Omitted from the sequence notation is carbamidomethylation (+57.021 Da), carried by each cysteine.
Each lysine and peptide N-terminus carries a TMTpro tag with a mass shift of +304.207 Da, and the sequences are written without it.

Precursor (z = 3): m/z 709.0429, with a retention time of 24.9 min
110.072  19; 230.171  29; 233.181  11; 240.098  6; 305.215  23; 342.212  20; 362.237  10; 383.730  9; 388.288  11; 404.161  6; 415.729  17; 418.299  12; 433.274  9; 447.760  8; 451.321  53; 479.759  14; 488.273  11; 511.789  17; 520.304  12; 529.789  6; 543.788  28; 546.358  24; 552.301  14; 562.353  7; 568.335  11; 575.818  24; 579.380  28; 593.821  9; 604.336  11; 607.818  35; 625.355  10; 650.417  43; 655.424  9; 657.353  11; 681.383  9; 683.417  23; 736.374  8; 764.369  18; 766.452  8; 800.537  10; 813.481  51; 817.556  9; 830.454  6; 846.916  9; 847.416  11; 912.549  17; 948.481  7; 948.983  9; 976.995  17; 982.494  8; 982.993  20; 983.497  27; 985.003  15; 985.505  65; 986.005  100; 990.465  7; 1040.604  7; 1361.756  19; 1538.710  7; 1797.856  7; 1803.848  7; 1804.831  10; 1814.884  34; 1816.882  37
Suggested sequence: GAGNCPECGTPLRK [99%]
Modifications: only the fixed ones
Molecular formula: C76[13C]14H151N23[15N]4O27S2
Calculated monoisotopic mass: 2124.1065 Da
Explained intensity: 17%
Protein: CDK-activating kinase assembly factor MAT1 (MNAT1, P51948)
Location: 42-55
Organism: Homo sapiens
Precursor neutral mass: 2124.107 Da
Assigned peaks:
- y(1), 451.321
- y(4), 817.556
- y(7)²⁺, 568.335
- y(9), 1361.756
- y(9)²⁺, 681.383
- b(1), 362.237
- b(2), 433.274
- b(4), 604.336
- b(5), 764.369
- b(7), 990.465
- y(4)-NH3, 800.537
- a(5), 736.374
- tag ion, 305.215

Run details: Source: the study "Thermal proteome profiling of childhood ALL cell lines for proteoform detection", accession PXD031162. This one is from Homo sapiens. Conditions of this sample: material: cells; health: childhood B cell precursor acute lymphoblastic leukemia; extract: soluble protein after heat treatment; fraction: 57. Digestion enzyme: trypsin. Acquired on Q Exactive HF with HCD.